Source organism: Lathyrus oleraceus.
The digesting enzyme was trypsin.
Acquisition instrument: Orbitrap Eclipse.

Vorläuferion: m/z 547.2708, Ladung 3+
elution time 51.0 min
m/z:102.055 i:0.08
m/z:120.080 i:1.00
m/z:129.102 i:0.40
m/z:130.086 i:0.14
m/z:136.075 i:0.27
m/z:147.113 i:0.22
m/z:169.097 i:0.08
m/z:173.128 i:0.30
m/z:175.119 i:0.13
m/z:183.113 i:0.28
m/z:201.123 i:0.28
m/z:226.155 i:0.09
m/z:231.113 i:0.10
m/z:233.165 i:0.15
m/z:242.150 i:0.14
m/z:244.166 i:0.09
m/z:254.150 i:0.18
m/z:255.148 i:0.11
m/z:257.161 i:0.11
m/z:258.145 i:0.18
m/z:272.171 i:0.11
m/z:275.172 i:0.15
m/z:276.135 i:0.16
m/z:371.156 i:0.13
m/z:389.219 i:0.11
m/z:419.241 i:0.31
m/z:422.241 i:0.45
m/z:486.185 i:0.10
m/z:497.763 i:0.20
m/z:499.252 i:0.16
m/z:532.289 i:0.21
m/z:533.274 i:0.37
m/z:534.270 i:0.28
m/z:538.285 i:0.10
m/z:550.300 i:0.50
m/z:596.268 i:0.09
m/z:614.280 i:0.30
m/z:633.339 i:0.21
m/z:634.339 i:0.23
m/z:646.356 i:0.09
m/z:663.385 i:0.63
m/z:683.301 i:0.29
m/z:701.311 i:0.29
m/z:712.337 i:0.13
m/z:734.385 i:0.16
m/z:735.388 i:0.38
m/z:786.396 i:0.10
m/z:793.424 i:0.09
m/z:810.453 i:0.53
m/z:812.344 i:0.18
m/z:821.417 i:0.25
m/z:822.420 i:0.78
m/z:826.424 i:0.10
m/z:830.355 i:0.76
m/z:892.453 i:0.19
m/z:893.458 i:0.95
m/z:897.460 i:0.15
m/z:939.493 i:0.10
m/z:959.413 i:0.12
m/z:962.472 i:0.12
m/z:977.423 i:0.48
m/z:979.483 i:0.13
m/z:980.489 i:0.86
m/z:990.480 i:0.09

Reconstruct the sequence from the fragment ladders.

The neutral mass of the precursor (m/z 547.2708, 3+) is 1638.791 Da.

In the y series, reading runs from the C-terminus and begins at water plus a proton (19.018):
y1 147.113: +128.095 = K
y2 275.172: +128.059 = Q
y3 422.241: +147.069 = F
y4 550.300: +128.059 = Q
y5 663.385: +113.085 = L/I
y6 810.453: +147.068 = F
y7 939.493: +129.040 = E
The last y ion falls 700.30 short of MH+, which corresponds to an unread stretch

b series, reading in from the N-terminus, initial value a proton (1.007):
b2 226.155: +225.148 = a gap that fits K + P (order open)
b ion 499.252: +273.097 = a gap that fits C(+57.02) + L/I, or S + W (order open)
b ion 614.280: +115.028 = maybe D
b ion 701.311: +87.031 = S
b ion 830.355: +129.044 = E
b ion 977.423: +147.068 = F

From these steps alone: {225.148}{273.097}{115.028}SEFLQFQK. I and L are not distinguished.

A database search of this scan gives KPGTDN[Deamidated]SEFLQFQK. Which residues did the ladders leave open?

- KP: calculated 225.148, observed 225.148
- GTD: calculated 273.096, observed 273.097
- N[Deamidated]: calculated 115.027, observed 115.028
The peptide's calculated mass is 1638.789 Da.

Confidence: 99%
Assigned peaks:
imm. E: 102.055
imm. F: 120.080
y1-H2O: 129.102
y1-NH3: 130.086
y1: 147.113
b2: 226.155
int LQ: 242.150
y2-H2O: 257.161
y2-NH3: 258.145
y2: 275.172
int QF: 276.135
int PGTD: 371.156
int FLQ: 389.219
y3: 422.241
int PGTDN[Deamidated]: 486.185
b5: 499.252
y4-H2O: 532.289
y4-NH3: 533.274
y4: 550.300
b6-H2O: 596.268
b6: 614.280
y5-NH3: 646.356
y5: 663.385
b7-H2O: 683.301
b7: 701.311
y6-NH3: 793.424
y6: 810.453
b8-H2O: 812.344
b8: 830.355
y7: 939.493
b9-H2O: 959.413
b9: 977.423